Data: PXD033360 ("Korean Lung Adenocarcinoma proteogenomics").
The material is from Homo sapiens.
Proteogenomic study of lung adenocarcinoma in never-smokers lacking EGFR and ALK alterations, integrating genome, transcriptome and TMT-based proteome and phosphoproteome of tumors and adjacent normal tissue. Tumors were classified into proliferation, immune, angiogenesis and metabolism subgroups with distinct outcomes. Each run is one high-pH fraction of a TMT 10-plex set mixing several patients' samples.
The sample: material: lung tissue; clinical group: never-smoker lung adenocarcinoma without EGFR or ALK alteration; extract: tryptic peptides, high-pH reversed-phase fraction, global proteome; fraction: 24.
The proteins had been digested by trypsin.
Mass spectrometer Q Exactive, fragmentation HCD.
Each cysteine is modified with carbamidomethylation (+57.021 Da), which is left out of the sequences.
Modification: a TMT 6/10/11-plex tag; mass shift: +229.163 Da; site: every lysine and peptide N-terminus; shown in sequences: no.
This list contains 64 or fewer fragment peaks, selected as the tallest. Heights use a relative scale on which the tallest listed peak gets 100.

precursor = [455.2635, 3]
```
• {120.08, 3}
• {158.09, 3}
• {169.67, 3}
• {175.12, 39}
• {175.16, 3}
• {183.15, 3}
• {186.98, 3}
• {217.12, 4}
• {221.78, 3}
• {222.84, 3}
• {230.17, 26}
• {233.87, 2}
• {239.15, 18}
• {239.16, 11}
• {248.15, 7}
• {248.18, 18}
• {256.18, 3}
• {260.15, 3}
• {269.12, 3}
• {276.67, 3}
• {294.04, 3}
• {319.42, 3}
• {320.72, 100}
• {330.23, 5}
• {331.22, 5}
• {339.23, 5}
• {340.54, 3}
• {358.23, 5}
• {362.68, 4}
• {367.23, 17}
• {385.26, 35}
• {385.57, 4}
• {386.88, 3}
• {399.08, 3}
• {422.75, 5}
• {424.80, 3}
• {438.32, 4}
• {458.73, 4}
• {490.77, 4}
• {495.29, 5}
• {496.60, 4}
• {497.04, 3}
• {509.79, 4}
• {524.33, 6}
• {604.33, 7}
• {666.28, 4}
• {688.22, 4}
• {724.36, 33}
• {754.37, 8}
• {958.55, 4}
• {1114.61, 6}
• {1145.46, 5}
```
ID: HQNDVRPIR
Chance of being right: 90%
Elemental formula: C55[13C]4H99N20[15N]O16
Calculated monoisotopic mass: 1362.7683 Da
Mass error: +0.3 ppm
Intensity explained: 61%
Bond coverage: 5 of 8
Protein's organism: Homo sapiens
Neutral mass: 1362.769 Da
Order not fixed by the main ion series: N3-D4, V5-R6, P7-I8
Fragment annotation:
```
• {120.08, 3} (unassigned)
• {158.09, 3} (y1-17)
• {169.67, 3} (unassigned)
• {175.12, 39} (y1)
• {175.16, 3} (unassigned)
• {183.15, 3} (unassigned)
• {186.98, 3} (unassigned)
• {217.12, 4} (unassigned)
• {221.78, 3} (unassigned)
• {222.84, 3} (unassigned)
• {230.17, 26} (whole tag)
• {233.87, 2} (unassigned)
• {239.15, 18} (unassigned)
• {239.16, 11} (unassigned)
• {248.15, 7} (b2(2+))
• {248.18, 18} (unassigned)
• {256.18, 3} (VR internal)
• {260.15, 3} (unassigned)
• {269.12, 3} (unassigned)
• {276.67, 3} (unassigned)
• {294.04, 3} (unassigned)
• {319.42, 3} (unassigned)
• {320.72, 100} (y5(2+))
• {330.23, 5} (unassigned)
• {331.22, 5} (unassigned)
• {339.23, 5} (a1)
• {340.54, 3} (unassigned)
• {358.23, 5} (unassigned)
• {362.68, 4} (b4(2+))
• {367.23, 17} (b1)
• {385.26, 35} (y3)
• {385.57, 4} (unassigned)
• {386.88, 3} (unassigned)
• {399.08, 3} (unassigned)
• {422.75, 5} (unassigned)
• {424.80, 3} (unassigned)
• {438.32, 4} (unassigned)
• {458.73, 4} (unassigned)
• {490.77, 4} (y8-17(2+))
• {495.29, 5} (b2)
• {496.60, 4} (unassigned)
• {497.04, 3} (unassigned)
• {509.79, 4} (unassigned)
• {524.33, 6} (y4-17)
• {604.33, 7} (unassigned)
• {666.28, 4} (unassigned)
• {688.22, 4} (unassigned)
• {724.36, 33} (b4)
• {754.37, 8} (unassigned)
• {958.55, 4} (unassigned)
• {1114.61, 6} (unassigned)
• {1145.46, 5} (unassigned)
```